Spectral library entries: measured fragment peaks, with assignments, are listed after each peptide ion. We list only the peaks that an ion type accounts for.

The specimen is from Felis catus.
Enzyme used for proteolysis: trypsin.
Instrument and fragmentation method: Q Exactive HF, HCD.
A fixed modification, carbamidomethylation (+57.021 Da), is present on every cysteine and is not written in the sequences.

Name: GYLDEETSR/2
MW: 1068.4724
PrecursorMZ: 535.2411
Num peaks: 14
74.061 4 T immonium
84.045 12 E-H2O immonium
86.097 100 L/I immonium
136.076 89 Y immonium
158.093 6 y(1)-NH3
175.119 20 y(1)
193.097 72 a(2)
221.092 20 b(2)
262.150 4 y(2)
363.199 10 y(3)
492.240 10 y(4)
621.285 28 y(5)
736.310 39 y(6)
849.395 22 y(7)
How sure: secure